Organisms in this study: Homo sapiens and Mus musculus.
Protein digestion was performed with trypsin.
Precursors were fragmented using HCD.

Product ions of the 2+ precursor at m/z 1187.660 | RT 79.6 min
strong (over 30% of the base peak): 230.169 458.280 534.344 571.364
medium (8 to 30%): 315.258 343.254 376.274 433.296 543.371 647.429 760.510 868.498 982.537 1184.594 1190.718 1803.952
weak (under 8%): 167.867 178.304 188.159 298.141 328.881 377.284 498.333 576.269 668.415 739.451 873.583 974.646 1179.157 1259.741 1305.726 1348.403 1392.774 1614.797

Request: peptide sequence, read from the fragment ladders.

Since the precursor at m/z 1187.660 has charge 2+, its neutral mass is 2373.305 Da.

The y series goes from the C-terminus, and its starting value is water plus a proton (19.018):
y1 376.274: +357.256 = K(+229.16)
y2 433.296: +57.022 = G
y3 534.344: +101.048 = T
y4 647.429: +113.085 = L/I
y5 760.510: +113.081 = L/I
y7 974.646: +214.136 = maybe L/I + T; order not shown
y9 1190.718: +216.072 = maybe D + T, or E + S; order not shown
y11 1392.774: +202.056 = maybe D + S; order not shown
y 1803.952: +411.178 = an open gap
Step from the last y ion to MH+: 570.36 = an open gap

The b series goes from the N-terminus, and its starting value is a proton (1.007):
b1 343.254: +342.247 = L/I with the terminal +229.16
b2 458.280: +115.026 = D
b3 571.364: +113.084 = L/I
b4 668.415: +97.051 = P
b5 739.451: +71.036 = A
b6 868.498: +129.047 = E
b7 982.537: +114.039 = N
b9 1184.594: +202.057 = maybe D + S; order not shown
b 1614.797: +430.203 = an open gap

Reading, N- to C-terminus: [+229.1629]-LDLPAEN[gap 202.057][gap 216.072][gap 214.136]LLTGK[+229.1629] (unresolved stretches are given as masses). L stands for leucine or isoleucine, which have the same mass.

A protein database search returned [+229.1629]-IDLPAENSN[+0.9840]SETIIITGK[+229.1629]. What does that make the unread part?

SN[+0.9840] weighs 202.059, for the gap of 202.057.
SE weighs 216.075, for the gap of 216.072.
TI weighs 214.132, for the gap of 214.136.
Calculated mass 2373.304 Da; observed 2373.305 Da.

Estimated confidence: almost certain
Assigned peaks:
376.274 → y1 +K[+229.1629]
433.296 → y2 +G
534.344 → y3 +T
647.429 → y4 +I
760.510 → y5 +I
974.646 → y7 +TI
1190.718 → y9 +SE
1392.774 → y11 +SN[+0.9840]
1803.952 → y15
343.254 → b1 +[+229.1629]-I
458.280 → b2 +D
571.364 → b3 +L
668.415 → b4 +P
739.451 → b5 +A
868.498 → b6 +E
982.537 → b7 +N
1184.594 → b9 +SN[+0.9840]
1614.797 → b13
315.258 → a1
543.371 → a3
298.141 → int. PAE
230.169 → whole tag